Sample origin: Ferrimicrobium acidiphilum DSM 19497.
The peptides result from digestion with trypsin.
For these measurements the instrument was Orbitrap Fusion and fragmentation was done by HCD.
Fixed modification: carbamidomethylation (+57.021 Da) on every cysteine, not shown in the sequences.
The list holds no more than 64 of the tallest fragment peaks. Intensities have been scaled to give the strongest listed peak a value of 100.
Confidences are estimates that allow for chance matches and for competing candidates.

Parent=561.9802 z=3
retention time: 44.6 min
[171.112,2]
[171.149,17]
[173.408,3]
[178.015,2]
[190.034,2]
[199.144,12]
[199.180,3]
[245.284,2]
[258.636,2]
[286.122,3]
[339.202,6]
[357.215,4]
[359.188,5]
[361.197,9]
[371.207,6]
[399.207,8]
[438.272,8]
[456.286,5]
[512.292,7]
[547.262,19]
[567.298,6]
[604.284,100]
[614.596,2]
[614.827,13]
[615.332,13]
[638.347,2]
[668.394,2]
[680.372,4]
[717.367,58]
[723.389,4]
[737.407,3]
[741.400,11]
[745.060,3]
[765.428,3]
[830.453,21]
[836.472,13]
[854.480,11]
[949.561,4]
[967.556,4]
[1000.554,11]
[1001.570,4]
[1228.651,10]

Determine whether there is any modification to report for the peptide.
Nope.

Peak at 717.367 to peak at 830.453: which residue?
Spacing 113.086 -> leucine or isoleucine (L/I), residue mass 113.084.

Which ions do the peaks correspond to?
ion	m/z
y2 +WR	361.197
y4 +GE	547.262
y5 +G	604.284
y6 +I	717.367
y6(2+)	359.188
y7 +L	830.453
y9 +GL	1000.554
y11 +PM	1228.651
y11(2+)	614.827
b2 +VV	199.144
b4 +AS	357.215
b5 +V	456.286
b8 +PMG	741.400
b9 +L	854.480
b10 +L	967.556
b4-H2O	339.202
b5-H2O	438.272
b8-H2O	723.389
b9-H2O	836.472
b10-H2O	949.561
a2	171.149
VA internal	171.112
PMG internal	286.122
PMGL internal	399.207
PMGLL internal	512.292
y11(2+) iso1	615.332

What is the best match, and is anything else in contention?
VVASVPMGLLIGGEWR (0.99)

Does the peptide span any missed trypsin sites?
It has none.

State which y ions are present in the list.
y2, y4, y5, y6, y7, y9 and y11.